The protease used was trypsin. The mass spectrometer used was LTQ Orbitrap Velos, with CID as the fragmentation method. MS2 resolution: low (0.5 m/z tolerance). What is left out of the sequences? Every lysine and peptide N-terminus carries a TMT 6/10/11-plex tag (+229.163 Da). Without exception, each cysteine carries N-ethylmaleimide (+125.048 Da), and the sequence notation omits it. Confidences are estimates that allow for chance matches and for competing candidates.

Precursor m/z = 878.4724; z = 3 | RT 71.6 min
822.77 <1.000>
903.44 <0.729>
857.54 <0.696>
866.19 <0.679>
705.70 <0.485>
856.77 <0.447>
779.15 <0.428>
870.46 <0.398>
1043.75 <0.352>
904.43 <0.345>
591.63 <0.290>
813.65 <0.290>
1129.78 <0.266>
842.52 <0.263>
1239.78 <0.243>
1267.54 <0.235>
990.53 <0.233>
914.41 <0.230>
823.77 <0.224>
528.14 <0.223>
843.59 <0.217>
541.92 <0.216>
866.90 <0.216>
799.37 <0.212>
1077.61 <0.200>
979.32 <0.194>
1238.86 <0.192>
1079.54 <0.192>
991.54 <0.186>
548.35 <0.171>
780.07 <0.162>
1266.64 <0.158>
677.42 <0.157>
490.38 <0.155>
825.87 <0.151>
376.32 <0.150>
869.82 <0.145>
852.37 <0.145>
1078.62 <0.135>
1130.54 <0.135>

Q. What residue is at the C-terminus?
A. Lysine, i.e. K.

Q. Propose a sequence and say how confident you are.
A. SKGFGFVCFSSPEEATK, probability 99%

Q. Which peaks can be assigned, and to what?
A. 376.32 [y(1)], 541.92 [b(6)(2+)], 548.35 [y(3)], 591.63 [b(7)(2+)], 677.42 [y(4)], 705.70 [b(8)(2+)], 779.15 [b(9)(2+)], 813.65 [b(10)-18(2+)], 822.77 [b(10)(2+)], 866.19 [b(11)(2+)], 903.44 [y(6)], 904.43 [y(6) iso1], 914.41 [b(12)(2+)], 979.32 [b(13)(2+)], 990.53 [y(7)], 991.54 [y(7) iso1], 1043.75 [b(14)(2+)], 1077.61 [y(8)], 1078.62 [y(8) iso1], 1129.78 [b(16)(2+)]

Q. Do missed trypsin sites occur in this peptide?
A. 1, on the C-terminal side of K2.

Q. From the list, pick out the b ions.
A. b6, b7, b8, b9, b10, b11, b12, b13, b14 and b16.